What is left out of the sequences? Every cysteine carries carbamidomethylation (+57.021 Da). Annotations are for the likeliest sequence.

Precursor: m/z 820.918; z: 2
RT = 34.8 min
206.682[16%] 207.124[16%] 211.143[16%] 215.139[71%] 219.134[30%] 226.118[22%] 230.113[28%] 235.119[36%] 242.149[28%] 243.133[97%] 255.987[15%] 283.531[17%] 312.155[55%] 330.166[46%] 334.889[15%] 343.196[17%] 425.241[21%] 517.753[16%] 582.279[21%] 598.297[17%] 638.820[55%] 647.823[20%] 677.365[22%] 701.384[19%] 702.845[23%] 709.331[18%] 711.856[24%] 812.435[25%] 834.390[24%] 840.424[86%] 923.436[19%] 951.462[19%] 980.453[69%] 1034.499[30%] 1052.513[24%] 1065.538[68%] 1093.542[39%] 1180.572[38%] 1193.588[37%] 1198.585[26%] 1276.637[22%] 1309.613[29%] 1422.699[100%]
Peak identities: 1422.699: b13, 243.133: b2, 840.424: b7, 215.139: a2, 1065.538: b9, 312.155: b3-H2O, 638.820: b11-H2O 2+, 330.166: b3, 1180.572: y11-H2O, 1193.588: b10, 235.119: PH internal, 219.134: y2, 242.149: AGI internal, 230.113: QT internal, 1198.585: y11, 812.435: a7, 711.856: b13 2+, 702.845: b13-H2O 2+, 226.118: PQ internal, 1276.637: b11-H2O, 677.365: b6, 425.241: b4-H2O, 647.823: b11 2+, 343.196: TAGI internal, 207.124: PH-CO internal, 211.143: LP internal
Rank 1: IESLPHYPQQTAGIS
How sure: near certain
Modifications: none
Elemental formula: C73H113N19O24
Explained intensity: 72%
Backbone bonds with an ion: 9 of 14
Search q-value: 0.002
Protein's organism: Chaetomium thermophilum
Precursor neutral mass: 1639.821 Da
Specificity: one end was not made by the enzyme
Order not shown by the fragments: I1-E2, P5-H6, P8-Q9, A12-G13, I14-S15

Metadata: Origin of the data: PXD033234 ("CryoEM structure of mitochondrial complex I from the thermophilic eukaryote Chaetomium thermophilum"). Sample from Thermochaetoides thermophila. The enzyme used for digestion was trypsin. Acquisition details: instrument Orbitrap Fusion Lumos, fragmentation HCD.